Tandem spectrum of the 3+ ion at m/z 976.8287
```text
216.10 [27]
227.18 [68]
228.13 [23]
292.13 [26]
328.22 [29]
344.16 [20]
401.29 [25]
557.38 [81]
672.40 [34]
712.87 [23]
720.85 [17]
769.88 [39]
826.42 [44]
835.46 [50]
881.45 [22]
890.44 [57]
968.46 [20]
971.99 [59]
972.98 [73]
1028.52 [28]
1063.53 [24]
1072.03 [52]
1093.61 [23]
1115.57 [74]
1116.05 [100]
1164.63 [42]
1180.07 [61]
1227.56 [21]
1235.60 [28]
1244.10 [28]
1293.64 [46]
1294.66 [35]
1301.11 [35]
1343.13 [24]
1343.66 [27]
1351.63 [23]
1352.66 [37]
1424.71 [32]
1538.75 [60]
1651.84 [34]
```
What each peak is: 557.38: y5 | 1115.57: y19++ | 227.18: b2 | 1180.07: y20++ | 1538.75: y13 | 971.99: y16++ | 890.44: y15++ | 1072.03: y18++ | 835.46: y7 | 1293.64: y11 | 826.42: y14++ | 1164.63: y10 | 769.88: y13++ | 1301.11: y22++ | 672.40: y6 | 1651.84: y14 | 1424.71: y12 | 328.22: b3 | 1235.60: y21-NH3++ | 1028.52: y17++ | 1244.10: y21++ | 216.10: int. TN | 401.29: y3 | 1343.13: y23-NH3++ | 1063.53: y18-NH3++ | 1351.63: y23++ | 712.87: y12++ | 228.13: int. IN | 881.45: y15-H2O++ | 344.16: int. TNQ
Possible peptides:
- LLTNQESSLYQINMENSKYDGVILR | 99%
Modified residues: none
Chemical formula: C127H206N34O43S
Precursor error: -1.9 ppm
Explained intensity: 76%
Cleavages seen: 18 of 24
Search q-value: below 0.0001
Source protein: Na+/H+ antiporter (BATR1942_03465, A0ABN3ZA87)
Organism: Bacillus atrophaeus

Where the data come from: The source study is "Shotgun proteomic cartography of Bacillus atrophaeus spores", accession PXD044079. The origin of the sample is Bacillus atrophaeus ATCC 9372. Conditions of this sample: strain: ATCC 9372; material: spores; extract: SDS-PAGE single band, trypsin digest. Digestion protease: trypsin. These spectra were measured on Q Exactive HF.